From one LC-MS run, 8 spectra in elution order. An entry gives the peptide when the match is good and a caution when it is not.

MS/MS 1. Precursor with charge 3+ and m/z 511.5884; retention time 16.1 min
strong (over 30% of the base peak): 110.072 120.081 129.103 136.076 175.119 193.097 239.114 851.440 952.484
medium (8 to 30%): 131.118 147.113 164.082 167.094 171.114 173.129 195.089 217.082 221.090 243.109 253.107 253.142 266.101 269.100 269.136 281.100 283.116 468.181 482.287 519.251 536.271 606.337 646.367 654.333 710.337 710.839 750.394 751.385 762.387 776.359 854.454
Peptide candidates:
1) GYIQSESIGDHAVR via the M+1 peak (60%)
2) anything else (40%)
Annotated peaks: 175.119 (y1), 482.287 (y4), 654.333 (y6), 854.454 (y8), 221.090 (b2), 750.394 (y7-NH3), 193.097 (a2), 110.072 (H immonium), 136.076 (Y immonium)

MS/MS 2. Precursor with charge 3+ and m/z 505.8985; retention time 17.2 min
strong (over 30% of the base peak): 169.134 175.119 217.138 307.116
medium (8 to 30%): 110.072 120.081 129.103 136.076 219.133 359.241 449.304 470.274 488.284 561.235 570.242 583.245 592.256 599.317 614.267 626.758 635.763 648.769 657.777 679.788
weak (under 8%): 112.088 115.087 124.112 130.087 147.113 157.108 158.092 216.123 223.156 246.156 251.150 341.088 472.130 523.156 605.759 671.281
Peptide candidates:
1) LMGGTTTAQEEIAR plus a calcium ion in place of two protons (+37.947 Da), site not determined (40%)
2) anything else (60%)
Annotated peaks: 175.119 (y1), 246.156 (y2), 359.241 (y3), 488.284 (y4), 157.108 (y1-H2O), 158.092 (y1-NH3), 470.274 (y4-H2O), 217.138 (a2), 112.088 (R-NH3 immonium)

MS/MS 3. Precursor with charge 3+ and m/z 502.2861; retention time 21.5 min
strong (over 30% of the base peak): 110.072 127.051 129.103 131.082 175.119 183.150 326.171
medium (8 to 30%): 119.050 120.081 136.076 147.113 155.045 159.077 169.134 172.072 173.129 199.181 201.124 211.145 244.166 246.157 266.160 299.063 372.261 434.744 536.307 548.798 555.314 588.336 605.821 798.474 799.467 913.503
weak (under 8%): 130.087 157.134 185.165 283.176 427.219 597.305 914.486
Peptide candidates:
1) GNPLPIDPLTDKPK (99%)
Elemental formula: C68H113N17O21
Precursor error: +4.5 ppm
Matched intensity: 29%
Order taken from the database: G1-N2, P3-I6, P8-L9, T10-D11
Annotated peaks: 147.113 (y1), 244.166 (y2), 372.261 (y3), 588.336 (y5), 798.474 (y7), 913.503 (y8), 172.072 (b2), 129.103 (y1-H2O), 130.087 (y1-NH3), 155.045 (b2-NH3)

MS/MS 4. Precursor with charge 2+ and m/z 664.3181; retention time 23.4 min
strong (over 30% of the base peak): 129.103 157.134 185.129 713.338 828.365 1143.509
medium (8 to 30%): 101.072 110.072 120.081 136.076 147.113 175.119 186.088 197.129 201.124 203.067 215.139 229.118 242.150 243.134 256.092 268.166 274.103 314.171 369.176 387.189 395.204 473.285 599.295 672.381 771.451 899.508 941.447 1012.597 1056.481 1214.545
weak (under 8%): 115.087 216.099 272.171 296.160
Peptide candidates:
1) LASDIDNGFRGY (99%)
Elemental formula: C58H86N16O20
Precursor error: +0.9 ppm
Matched intensity: 64%
Order taken from the database: G8-F9, R10-Y12
Annotated peaks: 395.204 (y3), 599.295 (y5), 713.338 (y6), 828.365 (y7), 941.447 (y8), 1056.481 (y9), 1143.509 (y10), 1214.545 (y11), 185.129 (b2), 387.189 (b4), 369.176 (b4-H2O), 157.134 (a2), 201.124 (internal-DI-CO), 203.067 (internal-SD), 229.118 (internal-DI), 256.092 (internal-ASD-H2O), 274.103 (internal-ASD), 120.081 (F immonium), 136.076 (Y immonium)

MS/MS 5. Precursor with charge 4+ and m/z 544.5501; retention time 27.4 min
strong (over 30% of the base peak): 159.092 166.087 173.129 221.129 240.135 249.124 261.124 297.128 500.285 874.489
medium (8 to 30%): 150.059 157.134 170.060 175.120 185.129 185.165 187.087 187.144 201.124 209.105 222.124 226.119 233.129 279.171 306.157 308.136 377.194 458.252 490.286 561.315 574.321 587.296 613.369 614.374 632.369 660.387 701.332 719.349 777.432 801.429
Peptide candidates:
1) EKPAHALAVTHNKELWAIF (60%)
2) anything else (40%)
Annotated peaks: 166.087 (y1), 279.171 (y2), 240.135 (b2-H2O), 801.429 (b8-NH3), 306.157 (internal-PAH), 377.194 (internal-PAHA), 561.315 (internal-PAHALA), 159.092 (W immonium)

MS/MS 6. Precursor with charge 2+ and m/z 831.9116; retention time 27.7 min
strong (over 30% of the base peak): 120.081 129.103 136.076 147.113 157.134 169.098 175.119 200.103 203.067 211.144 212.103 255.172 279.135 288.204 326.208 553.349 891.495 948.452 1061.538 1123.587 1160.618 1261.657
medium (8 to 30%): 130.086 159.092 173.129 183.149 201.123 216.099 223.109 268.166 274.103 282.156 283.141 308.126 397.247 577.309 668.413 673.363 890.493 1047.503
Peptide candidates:
1) SDAQTVLDANAAW[+31.9898]LR (85%)
2) anything else (15%)
Elemental formula: C70H111N21O26
Precursor error: +4.6 ppm
Matched intensity: 31%
Order taken from the database: S1-D2, D8-A11, A12-W13
Annotated peaks: 175.119 (y1), 288.204 (y2), 577.309 (y4), 948.452 (y8), 1061.538 (y9), 1160.618 (y10), 1261.657 (y11), 203.067 (b2), 274.103 (b3), 159.092 (W immonium)

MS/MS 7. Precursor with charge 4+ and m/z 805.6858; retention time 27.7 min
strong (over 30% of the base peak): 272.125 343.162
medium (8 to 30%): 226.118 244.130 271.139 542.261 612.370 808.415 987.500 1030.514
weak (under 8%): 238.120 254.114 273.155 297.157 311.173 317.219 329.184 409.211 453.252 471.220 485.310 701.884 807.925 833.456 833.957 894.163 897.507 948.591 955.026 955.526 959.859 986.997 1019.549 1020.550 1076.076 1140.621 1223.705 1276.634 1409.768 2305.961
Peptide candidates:
1) [+27.9949]-TAAAQAAQSLKIEDKGAQADQFPRPLPAVAK (40%)
2) anything else (60%)
Annotated peaks: 317.219 (y3), 485.310 (y5), 948.591 (y9), 1223.705 (y11), 612.370 (y11²⁺), 1409.768 (y13), 833.456 (y16²⁺), 897.507 (y17²⁺), 955.026 (y18²⁺), 1019.549 (y19²⁺), 1076.076 (y20²⁺), 959.859 (y27³⁺), 272.125 (b3), 343.162 (b4), 471.220 (b5), 542.261 (b6), 254.114 (b3-H2O), 244.130 (a3), 271.139 (internal-AAQ), 311.173 (internal-QSL-H2O), 329.184 (internal-QSL), 833.957 (y16²⁺ iso1), 955.526 (y18²⁺ iso1)

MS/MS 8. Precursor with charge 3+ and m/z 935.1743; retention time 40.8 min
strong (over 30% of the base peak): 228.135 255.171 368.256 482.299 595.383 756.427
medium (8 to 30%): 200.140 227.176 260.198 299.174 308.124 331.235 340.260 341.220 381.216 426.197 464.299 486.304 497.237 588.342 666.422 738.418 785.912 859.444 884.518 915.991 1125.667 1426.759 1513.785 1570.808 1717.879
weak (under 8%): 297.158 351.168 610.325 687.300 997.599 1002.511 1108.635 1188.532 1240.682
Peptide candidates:
1) [+27.9949]-LLINLASGYLFGSGEDQLKPAGAEALK (90%)
Elemental formula: C127H203N31O40
Precursor error: +7.4 ppm
Matched intensity: 89%
Order taken from the database: L1-L2, S7-Y9, G14-E15, P20-A21, G22-E24, L26-K27
Annotated peaks: 260.198 (y2), 331.235 (y3), 588.342 (y6), 756.427 (y8), 884.518 (y9), 997.599 (y10), 1125.667 (y11), 1240.682 (y12), 1426.759 (y14), 1513.785 (y15), 1570.808 (y16), 785.912 (y16²⁺), 1717.879 (y17), 859.444 (y17²⁺), 915.991 (y18²⁺), 255.171 (b2), 368.256 (b3), 482.299 (b4), 595.383 (b5), 666.422 (b6), 738.418 (y8-H2O), 1108.635 (y11-NH3), 227.176 (a2), 340.260 (a3), 200.140 (internal-IN-CO), 228.135 (internal-IN), 297.158 (internal-PAGA), 299.174 (internal-NLA), 308.124 (internal-SGY), 341.220 (internal-LIN), 426.197 (internal-PAGAE), 497.237 (internal-PAGAEA)

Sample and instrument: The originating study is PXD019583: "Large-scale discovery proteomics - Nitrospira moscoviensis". The sample under study is from Nitrospira moscoviensis. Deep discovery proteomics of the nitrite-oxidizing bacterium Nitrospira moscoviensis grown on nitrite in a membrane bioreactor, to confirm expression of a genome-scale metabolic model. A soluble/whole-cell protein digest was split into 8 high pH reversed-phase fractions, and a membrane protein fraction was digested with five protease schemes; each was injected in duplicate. Experimental condition: strain: M-1; genome: NZ_CP011801.1; material: cells; medium: NOB mineral salts medium with nitrite; setting: membrane bioreactor, steady state; extract: membrane protein fraction (DDM solubilised). Peptides were produced with trypsin as the protease. Note that the instrument was Q Exactive.